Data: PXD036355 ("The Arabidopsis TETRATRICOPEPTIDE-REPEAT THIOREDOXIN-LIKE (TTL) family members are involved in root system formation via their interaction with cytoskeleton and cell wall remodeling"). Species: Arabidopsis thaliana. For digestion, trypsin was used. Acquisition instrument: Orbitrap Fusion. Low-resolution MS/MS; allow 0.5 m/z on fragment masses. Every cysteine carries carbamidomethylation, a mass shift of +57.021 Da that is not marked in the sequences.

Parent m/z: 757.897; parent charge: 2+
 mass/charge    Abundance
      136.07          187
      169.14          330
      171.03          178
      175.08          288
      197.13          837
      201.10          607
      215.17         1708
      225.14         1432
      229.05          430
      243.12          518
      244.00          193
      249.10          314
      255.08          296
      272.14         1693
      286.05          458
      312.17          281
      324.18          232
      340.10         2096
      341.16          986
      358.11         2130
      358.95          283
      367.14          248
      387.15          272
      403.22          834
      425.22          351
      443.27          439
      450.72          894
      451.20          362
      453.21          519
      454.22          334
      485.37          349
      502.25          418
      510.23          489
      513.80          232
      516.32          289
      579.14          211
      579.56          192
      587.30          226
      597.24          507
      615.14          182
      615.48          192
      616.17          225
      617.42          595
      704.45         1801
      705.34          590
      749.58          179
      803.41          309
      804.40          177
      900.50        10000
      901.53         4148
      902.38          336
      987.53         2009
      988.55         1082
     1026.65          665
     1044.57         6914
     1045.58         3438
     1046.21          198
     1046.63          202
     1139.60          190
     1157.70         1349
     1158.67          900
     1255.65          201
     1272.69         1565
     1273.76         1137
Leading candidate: ELDLGSPVSTLMPR - 0.99
PTMs: none
Molecular formula: C65H111N17O22S
Calculated mass: 1513.7810 Da
Bond coverage: 12 of 13
Precursor neutral mass: 1513.779 Da
Annotated peaks: 175.08 [y1+] | 215.17 [a2+] | 225.14 [b2-H2O+] | 243.12 [b2+] | 255.08 [y2-NH3+] | 272.14 [y2+] | 340.10 [b3-H2O+] | 358.11 [b3+] | 358.95 [b3+ 13C] | 403.22 [y3+] | 443.27 [a4+] | 450.72 [y8++] | 453.21 [b4-H2O+] | 510.23 [b5-H2O+] | 513.80 [y10-H2O++] | 516.32 [y4+] | 587.30 [a6+] | 597.24 [b6-H2O+] | 617.42 [y5+] | 704.45 [y6+] | 705.34 [y6+ 13C] | 803.41 [y7+] | 804.40 [y7+ 13C] | 900.50 [y8+] | 901.53 [y8+ 13C] | 987.53 [y9+] | 988.55 [y9+ 13C] | 1026.65 [y10-H2O+] | 1044.57 [y10+] | 1045.58 [y10+ 13C] | 1139.60 [y11-H2O+] | 1157.70 [y11+] | 1158.67 [y11+ 13C] | 1255.65 [y12-NH3+] | 1272.69 [y12+] | 1273.76 [y12+ 13C]